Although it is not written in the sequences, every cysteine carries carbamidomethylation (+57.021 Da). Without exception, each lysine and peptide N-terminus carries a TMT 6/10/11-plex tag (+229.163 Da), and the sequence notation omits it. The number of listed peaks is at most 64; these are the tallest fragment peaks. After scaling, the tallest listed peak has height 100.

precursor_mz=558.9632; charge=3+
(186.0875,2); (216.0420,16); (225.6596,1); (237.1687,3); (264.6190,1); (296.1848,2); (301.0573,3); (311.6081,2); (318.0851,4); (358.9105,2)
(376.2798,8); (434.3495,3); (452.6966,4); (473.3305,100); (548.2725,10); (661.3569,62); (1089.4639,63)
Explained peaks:
y2	473.3305
b7	1089.4639
b4	661.3569
Y(ph) immonium	216.0420
b3	548.2725
y1	376.2798
y2^2	237.1687
int Y[Phospho]G	301.0573
int GQ	186.0875
Interpretation: ASCLY[Phospho]GQLPK 0.99
Formula: C66[13C]8H122N15[15N]2O22PS; Calculated mass: 1673.8618 Da; Bond coverage: 5 of 9; Protein's organism: Homo sapiens

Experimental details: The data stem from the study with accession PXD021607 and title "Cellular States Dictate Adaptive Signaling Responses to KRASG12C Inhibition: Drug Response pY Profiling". The material is from Homo sapiens. Cells lysed in denaturing buffer, reduced/alkylated, trypsin digested, desalted; anti-phosphotyrosine (pY-1000) immunoprecipitation, TMT labelling, IMAC enrichment; nanoLC-MS/MS on Q Exactive HF-X with TMT quantification. Recorded for this sample: material: KRAS G12C lung cancer cell lines; genotype: KRAS G12C; extract: phosphotyrosine peptide enrichment (anti-pY-1000 and IMAC). Digestion enzyme: trypsin.